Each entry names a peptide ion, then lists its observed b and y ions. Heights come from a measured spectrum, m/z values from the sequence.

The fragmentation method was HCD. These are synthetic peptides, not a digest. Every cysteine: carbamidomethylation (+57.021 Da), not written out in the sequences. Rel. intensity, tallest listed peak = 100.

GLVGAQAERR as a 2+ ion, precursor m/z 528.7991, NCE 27
m=171.113 i=25 b2
m=175.119 i=33 y1
m=270.181 i=16 b3
m=327.203 i=7 b4
m=331.220 i=100 y2
m=365.701 i=5 y6^2
m=394.212 i=12 y7^2
m=398.240 i=9 b5
m=443.746 i=34 y8^2
m=500.288 i=7 y9^2
m=526.298 i=7 b6
m=659.358 i=8 y5
m=726.378 i=37 b8
m=787.417 i=16 y7
m=882.479 i=31 b9

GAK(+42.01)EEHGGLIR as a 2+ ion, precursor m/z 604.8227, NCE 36
m=129.066 i=9 b2
m=175.119 i=42 y1
m=288.203 i=9 y2
m=299.171 i=65 b3
m=326.698 i=25 y6^2
m=391.219 i=2 y7^2
m=428.214 i=13 b4
m=455.741 i=2 y8^2
m=458.309 i=12 y4
m=515.330 i=83 y5
m=540.793 i=53 y9^2
m=576.312 i=10 y10^2
m=652.389 i=98 y6
m=694.315 i=10 b6
m=781.432 i=68 y7
m=808.358 i=7 b8
m=910.474 i=100 y8
m=921.442 i=10 b9
m=1034.526 i=2 b10
m=1080.580 i=17 y9

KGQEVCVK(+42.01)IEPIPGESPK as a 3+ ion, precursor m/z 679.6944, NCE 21
m=147.113 i=1 y1
m=307.661 i=11 y6^2
m=412.729 i=23 y8^2
m=477.251 i=9 y9^2
m=486.253 i=54 b8^2
m=533.793 i=4 y10^2
m=542.293 i=8 b5
m=542.795 i=34 b9^2
m=607.316 i=42 b10^2
m=614.314 i=40 y6
m=618.845 i=4 y11^2
m=655.842 i=8 b11^2
m=702.324 i=4 b6
m=712.384 i=7 b12^2
m=748.395 i=3 y13^2
m=801.392 i=13 b7
m=824.451 i=100 y8
m=953.494 i=28 y9
m=971.498 i=29 b8
m=1066.578 i=18 y10
m=1084.582 i=18 b9
m=1213.625 i=18 b10
m=1236.683 i=2 y11
m=1423.761 i=2 b12

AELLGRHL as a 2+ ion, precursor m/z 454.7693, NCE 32
m=132.102 i=2 y1
m=201.087 i=76 b2
m=269.161 i=11 y2
m=298.187 i=12 y5^2
m=314.171 i=19 b3
m=354.729 i=20 y6^2
m=389.222 i=2 b7^2
m=419.251 i=7 y7^2
m=425.262 i=4 y3
m=482.283 i=92 y4
m=595.367 i=100 y5
m=640.378 i=6 b6
m=708.452 i=72 y6
m=777.437 i=3 b7
m=837.494 i=6 y7

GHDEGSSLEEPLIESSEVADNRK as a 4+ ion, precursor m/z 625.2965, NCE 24
m=392.167 i=2 b8^2
m=417.257 i=2 y3
m=456.688 i=6 b9^2
m=486.591 i=43 y13^3
m=496.179 i=1 b5
m=503.252 i=4 y9^2
m=521.210 i=5 b10^2
m=567.773 i=13 y10^2
m=569.736 i=1 b11^2
m=583.211 i=4 b6
m=603.321 i=2 y5
m=610.314 i=1 y16^3
m=624.315 i=24 y11^2
m=670.243 i=16 b7
m=680.857 i=9 y12^2
m=702.389 i=1 y6
m=729.383 i=100 y13^2
m=783.327 i=14 b8
m=793.905 i=22 y14^2
m=858.426 i=24 y15^2
m=912.369 i=12 b9
m=914.968 i=2 y16^2
m=1005.496 i=2 y9
m=1041.412 i=10 b10
m=1134.539 i=1 y10

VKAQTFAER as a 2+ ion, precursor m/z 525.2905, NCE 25
m=175.119 i=10 y1
m=228.171 i=33 b2
m=299.208 i=6 b3
m=304.162 i=1 y2
m=375.199 i=5 y3
m=427.266 i=3 b4
m=475.756 i=43 y8^2
m=522.267 i=9 y4
m=528.314 i=2 b5
m=623.315 i=16 y5
m=751.373 i=18 y6
m=822.410 i=100 y7
m=875.462 i=6 b8

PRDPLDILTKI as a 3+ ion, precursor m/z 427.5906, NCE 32
m=132.102 i=2 y1
m=185.098 i=14 b3^2
m=233.624 i=15 b4^2
m=237.668 i=2 y4^2
m=254.161 i=12 b2
m=260.197 i=37 y2
m=290.166 i=4 b5^2
m=294.210 i=1 y5^2
m=347.680 i=31 b6^2
m=361.245 i=36 y3
m=369.188 i=60 b3
m=466.241 i=49 b4
m=474.329 i=35 y4
m=579.325 i=16 b5
m=587.413 i=10 y5
m=694.352 i=100 b6
m=702.440 i=16 y6
m=807.436 i=13 b7
m=920.520 i=1 b8

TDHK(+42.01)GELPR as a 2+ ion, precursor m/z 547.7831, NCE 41
m=175.119 i=12 y1
m=217.082 i=2 b2
m=272.172 i=20 y2
m=354.141 i=18 b3
m=371.216 i=2 y6^2
m=385.256 i=21 y3
m=439.746 i=49 y7^2
m=497.259 i=7 y8^2
m=514.298 i=6 y4
m=524.246 i=5 b4
m=571.320 i=100 y5
m=581.268 i=2 b5
m=710.310 i=5 b6
m=741.425 i=80 y6
m=823.394 i=2 b7
m=878.484 i=13 y7
m=993.511 i=1 y8

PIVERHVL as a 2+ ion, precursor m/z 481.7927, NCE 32
m=132.102 i=3 y1
m=211.144 i=20 b2
m=231.170 i=2 y2
m=310.213 i=1 b3
m=366.711 i=20 b6^2
m=368.229 i=3 y3
m=376.724 i=3 y6^2
m=416.245 i=4 b7^2
m=433.266 i=5 y7^2
m=524.330 i=6 y4
m=595.356 i=6 b5
m=653.373 i=20 y5
m=732.415 i=22 b6
m=752.441 i=100 y6
m=865.525 i=37 y7

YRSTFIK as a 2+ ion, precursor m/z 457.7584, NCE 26
m=147.113 i=82 y1
m=260.197 i=17 y2
m=320.172 i=3 b2
m=328.164 i=3 b5^2
m=376.227 i=1 y6^2
m=407.265 i=2 y3
m=508.251 i=12 b4
m=595.345 i=5 y5
m=655.320 i=100 b5
m=768.404 i=85 b6

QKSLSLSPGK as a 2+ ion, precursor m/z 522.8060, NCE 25
m=147.113 i=16 y1
m=204.134 i=6 y2
m=257.161 i=5 b2
m=301.187 i=75 y3
m=344.193 i=5 b3
m=388.219 i=35 y4
m=457.277 i=2 b4
m=458.777 i=13 y9^2
m=501.303 i=18 y5
m=588.335 i=46 y6
m=701.419 i=16 y7
m=744.425 i=10 b7
m=788.451 i=100 y8
m=898.499 i=5 b9